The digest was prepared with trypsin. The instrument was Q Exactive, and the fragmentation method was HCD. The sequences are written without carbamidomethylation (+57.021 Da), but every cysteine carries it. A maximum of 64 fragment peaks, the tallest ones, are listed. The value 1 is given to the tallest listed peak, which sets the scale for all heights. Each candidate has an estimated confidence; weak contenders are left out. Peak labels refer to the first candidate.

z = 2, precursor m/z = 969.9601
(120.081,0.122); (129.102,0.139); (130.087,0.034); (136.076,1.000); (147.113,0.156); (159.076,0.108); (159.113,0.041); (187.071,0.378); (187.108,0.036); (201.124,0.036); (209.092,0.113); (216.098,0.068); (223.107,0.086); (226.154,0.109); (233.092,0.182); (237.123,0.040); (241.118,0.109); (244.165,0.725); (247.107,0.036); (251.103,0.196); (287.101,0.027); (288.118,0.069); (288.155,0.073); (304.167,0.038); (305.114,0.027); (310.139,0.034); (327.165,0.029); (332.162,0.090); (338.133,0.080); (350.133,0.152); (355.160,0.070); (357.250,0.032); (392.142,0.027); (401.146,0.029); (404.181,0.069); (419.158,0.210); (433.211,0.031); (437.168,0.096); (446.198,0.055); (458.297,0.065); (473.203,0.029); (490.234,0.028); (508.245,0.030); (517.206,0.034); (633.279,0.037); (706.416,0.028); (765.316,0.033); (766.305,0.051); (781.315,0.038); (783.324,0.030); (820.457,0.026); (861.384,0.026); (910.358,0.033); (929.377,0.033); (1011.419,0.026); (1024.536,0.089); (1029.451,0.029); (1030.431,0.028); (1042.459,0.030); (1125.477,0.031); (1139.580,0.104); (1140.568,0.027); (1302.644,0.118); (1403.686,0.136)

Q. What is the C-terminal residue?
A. Lysine, K.

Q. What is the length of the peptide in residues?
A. 17 residues.

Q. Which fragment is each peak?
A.
- y1, 147.113
- y2, 244.165
- y3, 357.250
- y4, 458.297
- y6, 706.416
- y7, 820.457
- y9, 1024.536
- y10, 1139.580
- y11, 1302.644
- y12, 1403.686
- b2, 187.071
- b3, 350.133
- b4, 437.168
- y1-18, 129.102
- y1-17, 130.087
- y2-18, 226.154
- b4-18, 419.158
- a2, 159.076
- int(SV-28), 159.113
- int(SV), 187.108
- int(VT), 201.124
- int(NT), 216.098
- int(YS-28), 223.107
- int(YS-18), 233.092
- int(YS), 251.103
- int(SVT), 288.155
- imm F, 120.081
- imm Y, 136.076

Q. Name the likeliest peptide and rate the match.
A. GEYSVTYDGFNTFTIPK (99%)